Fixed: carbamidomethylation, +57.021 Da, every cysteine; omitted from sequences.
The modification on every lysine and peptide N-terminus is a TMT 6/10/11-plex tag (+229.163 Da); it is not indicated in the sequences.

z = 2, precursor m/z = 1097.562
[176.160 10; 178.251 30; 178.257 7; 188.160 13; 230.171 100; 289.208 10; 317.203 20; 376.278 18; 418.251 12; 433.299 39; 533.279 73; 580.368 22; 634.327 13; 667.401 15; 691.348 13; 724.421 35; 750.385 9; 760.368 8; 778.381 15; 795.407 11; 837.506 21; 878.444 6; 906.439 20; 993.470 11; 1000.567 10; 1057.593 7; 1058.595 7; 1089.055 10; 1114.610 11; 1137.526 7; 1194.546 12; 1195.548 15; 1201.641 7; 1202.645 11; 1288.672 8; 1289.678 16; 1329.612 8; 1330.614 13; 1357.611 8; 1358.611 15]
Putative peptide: STDTGSQSSGGYLGSFGK
Match probability: 99%
Molecular formula: C88[13C]8H150N22[15N]2O34 | Monoisotopic mass: 2193.0955 Da | Share of listed intensity explained: 84% | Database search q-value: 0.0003 | Protein: peptidylprolyl isomerase (Dhaf_0132, B8FZB8) | Position in protein: 207-224 | Taxon: Desulfitobacterium hafniense | Observed mass: 2193.109 Da | Order not shown by the fragments: none
Labelled peaks: cleaved tag at 230.171 | a1 at 289.208 | b1 at 317.203 | y1 at 376.278 | b2 at 418.251 | y2 at 433.299 | b3 at 533.279 | y3 at 580.368 | b4 at 634.327 | y4 at 667.401 | b5 at 691.348 | y5 at 724.421 | a6 at 750.385 | b6-H2O at 760.368 | b6 at 778.381 | y6 at 837.506 | a7 at 878.444 | b7 at 906.439 | b8 at 993.470 | y7 at 1000.567 | y8 at 1057.593 | y8 iso1 at 1058.595 | precursor-NH3++ at 1089.055 | y9 at 1114.610 | b10 at 1137.526 | b11 at 1194.546 | b11 iso1 at 1195.548 | y10 at 1201.641 | y11 at 1288.672 | a12 at 1329.612 | a12 iso1 at 1330.614 | b12 at 1357.611

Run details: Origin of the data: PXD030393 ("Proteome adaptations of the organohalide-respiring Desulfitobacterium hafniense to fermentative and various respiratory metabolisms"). Sample source (organism): Desulfitobacterium hafniense DCB-2. Enzymatic digestion was performed using trypsin. MS/MS on Orbitrap Fusion Lumos, fragmentation by HCD.